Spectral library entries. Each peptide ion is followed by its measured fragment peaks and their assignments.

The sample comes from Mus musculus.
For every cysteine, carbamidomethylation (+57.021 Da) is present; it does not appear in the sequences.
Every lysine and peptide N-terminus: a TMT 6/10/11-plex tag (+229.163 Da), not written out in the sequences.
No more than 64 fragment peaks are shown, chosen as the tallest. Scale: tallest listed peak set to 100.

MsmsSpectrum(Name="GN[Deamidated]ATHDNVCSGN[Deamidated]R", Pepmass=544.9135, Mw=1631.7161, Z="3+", masses=[110.072, 133.043, 145.061, 152.057, 158.093, 163.072, 175.120, 181.134, 203.067, 226.119, 230.171, 242.078, 248.181, 253.094, 260.088, 290.669, 342.189, 345.198, 356.185, 376.276, 377.707, 386.262, 402.219, 413.699, 430.252, 434.201, 441.178, 441.267, 445.262, 456.725, 470.721, 471.188, 471.214, 471.350, 473.257, 473.329, 474.283, 487.326, 491.330, 495.799, 495.828, 496.327, 500.304, 503.034, 505.333, 510.289, 519.326, 528.299, 530.278, 536.309, 556.294, 574.305, 593.247, 594.231, 600.836, 602.336, 692.316, 693.297, 772.341, 807.344, 833.523, 834.521, 922.370, 989.387], heights=[63.77, 6.00, 8.32, 4.04, 4.69, 4.53, 19.43, 4.30, 6.08, 3.51, 44.46, 6.40, 6.70, 7.34, 4.95, 3.83, 5.97, 3.62, 7.23, 32.98, 4.38, 3.57, 24.45, 16.75, 3.47, 5.79, 3.87, 6.57, 5.64, 4.27, 4.69, 5.31, 9.83, 7.39, 22.58, 27.15, 6.12, 4.13, 5.53, 4.92, 7.72, 100.00, 7.25, 4.57, 26.42, 3.47, 6.59, 15.93, 12.50, 4.03, 15.61, 39.99, 8.17, 13.22, 5.33, 4.20, 8.37, 5.15, 3.41, 14.99, 8.18, 17.14, 19.10, 6.19], label=["H immonium", "C(cam) immonium", "", "", "y1-NH3", "", "y1", "", "", "", "whole tag", "SGN[Deamidated]-H2O internal", "", "", "SGN[Deamidated] internal", "", "", "", "b5++", "", "", "", "b2", "b6++", "", "y4", "", "", "a3", "", "b7++", "", "", "", "b3", "", "", "", "", "", "", "", "", "", "", "", "", "", "", "", "b4-H2O", "b4", "", "y5", "", "", "", "y6", "", "y7", "", "", "y8", ""])
Reliability: 95%